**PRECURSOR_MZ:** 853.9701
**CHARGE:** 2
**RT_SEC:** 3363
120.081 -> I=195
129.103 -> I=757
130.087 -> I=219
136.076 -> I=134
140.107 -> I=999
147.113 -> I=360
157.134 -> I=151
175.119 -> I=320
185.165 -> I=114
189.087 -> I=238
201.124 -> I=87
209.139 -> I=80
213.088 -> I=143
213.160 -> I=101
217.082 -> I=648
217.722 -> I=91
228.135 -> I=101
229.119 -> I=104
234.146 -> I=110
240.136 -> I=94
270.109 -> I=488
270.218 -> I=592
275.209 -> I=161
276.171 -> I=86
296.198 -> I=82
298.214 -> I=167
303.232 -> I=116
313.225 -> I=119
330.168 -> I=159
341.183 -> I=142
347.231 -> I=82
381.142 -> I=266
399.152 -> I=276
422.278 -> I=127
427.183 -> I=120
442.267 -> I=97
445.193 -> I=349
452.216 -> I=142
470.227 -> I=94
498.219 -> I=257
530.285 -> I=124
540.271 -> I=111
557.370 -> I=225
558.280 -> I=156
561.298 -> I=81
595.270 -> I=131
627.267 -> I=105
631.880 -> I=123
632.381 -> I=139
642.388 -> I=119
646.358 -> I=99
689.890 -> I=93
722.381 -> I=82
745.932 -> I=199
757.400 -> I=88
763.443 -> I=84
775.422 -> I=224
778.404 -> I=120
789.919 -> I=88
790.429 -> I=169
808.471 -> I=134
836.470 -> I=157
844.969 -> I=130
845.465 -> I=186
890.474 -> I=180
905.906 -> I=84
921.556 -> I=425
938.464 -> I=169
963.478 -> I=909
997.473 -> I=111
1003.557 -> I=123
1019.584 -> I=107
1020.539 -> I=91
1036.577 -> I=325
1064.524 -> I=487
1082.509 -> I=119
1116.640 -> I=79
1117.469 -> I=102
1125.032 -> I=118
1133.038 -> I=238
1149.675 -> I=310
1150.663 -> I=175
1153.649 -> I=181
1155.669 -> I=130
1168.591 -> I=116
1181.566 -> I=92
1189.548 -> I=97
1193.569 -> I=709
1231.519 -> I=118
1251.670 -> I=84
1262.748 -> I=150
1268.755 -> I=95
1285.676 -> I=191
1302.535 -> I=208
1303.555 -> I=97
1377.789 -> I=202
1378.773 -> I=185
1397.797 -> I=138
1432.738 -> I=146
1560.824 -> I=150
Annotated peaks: 147.113 (y1) | 275.209 (y2) | 422.278 (y3) | 808.471 (y6) | 921.556 (y7) | 1036.577 (y8) | 1149.675 (y9) | 1262.748 (y10) | 631.880 (y10^2+) | 1377.789 (y11) | 745.932 (y12^2+) | 217.082 (b2) | 330.168 (b3) | 445.193 (b4) | 558.280 (b5) | 1285.676 (b11) | 1432.738 (b12) | 1560.824 (b13) | 129.103 (y1-H2O) | 130.087 (y1-NH3) | 427.183 (b4-H2O) | 540.271 (b5-H2O) | 189.087 (a2) | 530.285 (a5) | 844.969 (precursor-H2O^2+) | 845.465 (precursor-NH3^2+) | 120.081 (immonium F) | 632.381 (y10^2+ iso1)
Candidate: SEIDLLDIRTEFKK
Estimated probability: 0.99
Runners-up: n/a
Modified residues: none; Calculated mass: 1705.9251 Da; Explained intensity: 34%; Bonds covered: 10 of 13; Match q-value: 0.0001; Protein match: Annexin A3 (ANXA3, P12429); Taxon: Homo sapiens; Stretches of unproven order: S1-E2, R9-E11

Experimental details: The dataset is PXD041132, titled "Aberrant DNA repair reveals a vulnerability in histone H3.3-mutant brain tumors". The biological source of the sample is Homo sapiens. Sample details: strain: U2OS; material: cells (histone gel bands from total extract). Digestion: trypsin. MS instrument: Q Exactive HF | fragmentation: HCD.